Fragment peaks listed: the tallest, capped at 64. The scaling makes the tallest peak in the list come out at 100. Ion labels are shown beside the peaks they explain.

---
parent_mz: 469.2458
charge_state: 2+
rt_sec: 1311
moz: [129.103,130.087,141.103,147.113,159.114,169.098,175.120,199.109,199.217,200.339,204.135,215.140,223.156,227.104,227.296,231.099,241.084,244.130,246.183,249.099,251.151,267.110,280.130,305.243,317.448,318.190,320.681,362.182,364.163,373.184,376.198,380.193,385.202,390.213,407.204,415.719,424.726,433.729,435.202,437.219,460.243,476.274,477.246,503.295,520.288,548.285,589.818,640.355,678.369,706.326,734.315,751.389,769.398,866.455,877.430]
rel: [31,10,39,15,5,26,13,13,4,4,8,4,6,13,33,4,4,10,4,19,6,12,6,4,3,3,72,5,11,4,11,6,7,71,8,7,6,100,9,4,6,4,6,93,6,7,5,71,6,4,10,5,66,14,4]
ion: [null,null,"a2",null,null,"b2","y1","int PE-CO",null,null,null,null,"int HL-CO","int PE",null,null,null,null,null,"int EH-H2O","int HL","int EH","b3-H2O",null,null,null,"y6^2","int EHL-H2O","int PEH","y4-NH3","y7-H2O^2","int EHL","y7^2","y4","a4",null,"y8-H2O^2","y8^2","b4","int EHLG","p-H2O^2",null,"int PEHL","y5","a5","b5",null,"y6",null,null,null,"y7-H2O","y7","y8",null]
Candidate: APEHLGASR 0.99
PTMs: none
Formula: C39H64N14O13
Monoisotopic mass: 936.4777 Da
Matched intensity: 80%
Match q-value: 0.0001
From protein: Guanosine nucleotide diphosphate dissociation inhibitor 2 (GDI2, O24653)
Residues: 61-69
Protein's organism: Arabidopsis thaliana
Order not shown by the fragments: G6-S8

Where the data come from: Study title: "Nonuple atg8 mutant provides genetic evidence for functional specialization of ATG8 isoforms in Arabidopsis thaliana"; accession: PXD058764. This sample is of Arabidopsis thaliana origin. Sample conditions: strain: Col-0; material: seedlings, 7-day-old; extract: streptavidin pull-down of biotinylated proteins, on-bead trypsin digest. Protease for the digest: trypsin. Spectra were recorded on Orbitrap Exploris 480 using HCD fragmentation.